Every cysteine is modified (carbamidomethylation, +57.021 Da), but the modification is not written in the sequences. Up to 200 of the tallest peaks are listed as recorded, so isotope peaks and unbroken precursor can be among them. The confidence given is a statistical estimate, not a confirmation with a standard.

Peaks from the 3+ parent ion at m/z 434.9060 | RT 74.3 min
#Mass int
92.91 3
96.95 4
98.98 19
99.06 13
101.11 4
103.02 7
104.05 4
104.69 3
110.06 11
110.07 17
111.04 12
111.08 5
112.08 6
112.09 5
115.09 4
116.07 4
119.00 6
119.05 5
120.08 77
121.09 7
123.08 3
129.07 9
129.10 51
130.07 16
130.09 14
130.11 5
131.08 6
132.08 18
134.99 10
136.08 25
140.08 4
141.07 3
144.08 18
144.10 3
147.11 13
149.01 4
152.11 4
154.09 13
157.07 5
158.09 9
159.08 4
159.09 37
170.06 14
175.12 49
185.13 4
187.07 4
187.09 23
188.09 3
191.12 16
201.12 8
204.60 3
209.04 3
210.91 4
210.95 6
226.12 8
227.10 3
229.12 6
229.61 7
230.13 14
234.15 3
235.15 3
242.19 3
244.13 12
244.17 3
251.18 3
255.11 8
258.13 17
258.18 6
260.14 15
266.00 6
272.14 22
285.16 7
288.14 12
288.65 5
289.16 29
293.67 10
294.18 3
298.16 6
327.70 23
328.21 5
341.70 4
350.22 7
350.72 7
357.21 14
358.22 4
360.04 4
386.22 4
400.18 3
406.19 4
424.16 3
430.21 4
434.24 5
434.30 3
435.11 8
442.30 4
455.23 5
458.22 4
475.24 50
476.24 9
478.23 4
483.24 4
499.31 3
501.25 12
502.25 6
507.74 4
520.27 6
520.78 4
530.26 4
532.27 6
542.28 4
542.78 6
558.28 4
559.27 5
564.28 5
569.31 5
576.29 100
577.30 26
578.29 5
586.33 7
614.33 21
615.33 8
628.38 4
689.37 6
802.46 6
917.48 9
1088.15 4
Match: AWKDLITWNR (99%)
Modifications: none
Formula: C61H91N17O15
Theoretical neutral mass: 1301.6881 Da
Error: +6.2 ppm
Protein: Similar to second small heat shock protein (Hsp2, Q1Q6Q3)
Position in protein: 2-11
Order taken from the database: A1-W2
Explained peaks: 576.29: y4, 475.24: y3, 175.12: y1, 159.09: Imm-W, 289.16: y2, 577.30: y4 13C, 272.14: y2-NH3, 614.33: b5, 258.13: b2, 230.13: a2, 357.21: internal KDL, 501.25: b4, 917.48: y7, 476.24: y3 13C, 158.09: y1-NH3, 586.33: a5, 229.61: y3-NH3 2+, 502.25: b4 13C, 802.46: y6, 689.37: y5, 288.65: y4 2+, 112.09: Imm-R-NH3, 559.27: y4-NH3, 578.29: y4 13C2, 358.22: internal KDL 13C, 458.22: y3-NH3, 430.21: internal WKD, 483.24: b4-H2O, 558.28: y4-H2O, 386.22: b3, 101.11: Imm-K

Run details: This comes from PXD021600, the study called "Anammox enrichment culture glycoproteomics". Species in the dataset: Candidatus Kuenenia stuttgartensis and Candidatus Brocadia sapporoensis. Sample details: material: enrichment culture biomass. Proteolytic enzyme: trypsin. Note that the data were acquired on Q Exactive with HCD fragmentation.